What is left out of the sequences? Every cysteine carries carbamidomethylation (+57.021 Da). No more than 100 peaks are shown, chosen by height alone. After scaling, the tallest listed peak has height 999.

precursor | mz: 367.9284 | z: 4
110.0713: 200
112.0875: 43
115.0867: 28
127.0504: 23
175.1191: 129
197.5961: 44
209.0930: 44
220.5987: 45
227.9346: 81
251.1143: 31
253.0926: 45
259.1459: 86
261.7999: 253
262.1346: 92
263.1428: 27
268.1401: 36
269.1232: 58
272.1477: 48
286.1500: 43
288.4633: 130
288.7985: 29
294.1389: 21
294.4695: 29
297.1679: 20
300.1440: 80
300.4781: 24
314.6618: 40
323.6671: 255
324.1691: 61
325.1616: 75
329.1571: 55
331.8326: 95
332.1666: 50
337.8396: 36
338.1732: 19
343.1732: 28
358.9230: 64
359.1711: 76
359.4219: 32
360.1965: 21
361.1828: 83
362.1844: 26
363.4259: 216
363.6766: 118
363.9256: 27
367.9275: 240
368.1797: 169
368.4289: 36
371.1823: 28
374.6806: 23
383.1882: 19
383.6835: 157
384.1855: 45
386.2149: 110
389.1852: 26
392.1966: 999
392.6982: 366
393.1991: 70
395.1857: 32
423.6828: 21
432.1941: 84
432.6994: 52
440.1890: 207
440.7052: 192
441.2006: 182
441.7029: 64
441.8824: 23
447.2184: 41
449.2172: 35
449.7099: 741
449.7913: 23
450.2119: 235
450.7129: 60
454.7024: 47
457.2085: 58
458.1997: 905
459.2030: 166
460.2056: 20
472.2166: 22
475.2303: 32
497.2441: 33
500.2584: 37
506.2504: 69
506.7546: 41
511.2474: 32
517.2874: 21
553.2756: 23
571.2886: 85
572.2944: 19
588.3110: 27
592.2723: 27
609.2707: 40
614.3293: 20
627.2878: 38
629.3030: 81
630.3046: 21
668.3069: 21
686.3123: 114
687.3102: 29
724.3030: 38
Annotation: 110.0713 immonium H, 112.0875 immonium R-NH3, 175.1191 y1, 220.5987 b4-H2O^2, 253.0926 N[+0.9840]H internal, 259.1459 y4^2, 261.7999 y6^3, 262.1346 y6^3 isotope, 268.1401 b2-H2O, 269.1232 b2-NH3, 286.1500 b2, 300.1440 y7^3, 300.4781 y7^3 isotope, 314.6618 y5-H2O^2, 323.6671 y5^2, 324.1691 y5^2 isotope, 325.1616 b3-H2O, 329.1571 RGD internal, 337.8396 y8^3, 338.1732 y8^3 isotope, 343.1732 b3, 361.1828 y3, 362.1844 y3 isotope, 363.4259 prec-H2O^4, 363.6766 prec-NH3^4, 363.9256 prec-NH3^4 isotope, 367.9275 prec^4, 368.1797 prec^4 isotope, 368.4289 prec^4 2nd isotope, 383.1882 y6-H2O^2, 383.6835 y6-NH3^2, 384.1855 y6-NH3^2 isotope, 389.1852 b10^3, 392.1966 y6^2, 392.6982 y6^2 isotope, 393.1991 y6^2 2nd isotope, 395.1857 y10^3, 432.1941 b11^3, 440.1890 b4-H2O, 440.7052 y7-H2O^2, 441.2006 y7-NH3^2, 441.7029 y7-NH3^2 isotope, 447.2184 y11^3, 449.7099 y7^2, 450.2119 y7^2 isotope, 450.7129 y7^2 2nd isotope, 458.1997 b4, 459.2030 b4 isotope, 460.2056 b4 2nd isotope, 472.2166 ERGE internal, 497.2441 y8-H2O^2, 500.2584 y4-NH3, 506.2504 y8^2, 506.7546 y8^2 isotope, 517.2874 y4, 553.2756 b5-H2O, 571.2886 b5, 572.2944 b5 isotope, 592.2723 y10^2, 629.3030 y5-NH3, 630.3046 y5-NH3 isotope, 668.3069 b6-H2O, 686.3123 b6, 687.3102 b6 isotope
Top candidate: ERGDIN[+0.9840]HERGER
Confidence: secure
Lower-ranked matches: nothing close
Calculated monoisotopic mass: 1467.6815 Da | Precursor error: +2.1 ppm | Intensity explained: 84% | Bonds covered: 11 of 11 | Protein: Sodium/potassium-transporting ATPase subunit beta-1 (Atp1b1, P14094) | Location: 135-146 | Species: Mus musculus | Order not fixed by the main ion series: none

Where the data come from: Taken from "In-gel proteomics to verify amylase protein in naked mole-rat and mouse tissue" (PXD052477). Species listed for the study: Mus musculus and Heterocephalus glaber. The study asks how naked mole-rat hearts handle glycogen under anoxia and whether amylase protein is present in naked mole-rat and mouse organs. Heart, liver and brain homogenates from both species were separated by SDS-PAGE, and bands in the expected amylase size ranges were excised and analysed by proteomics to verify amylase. Sample conditions: extract: in-gel tryptic digest. Digestion of the proteins employed trypsin. Instrument: Orbitrap Exploris 480, HCD.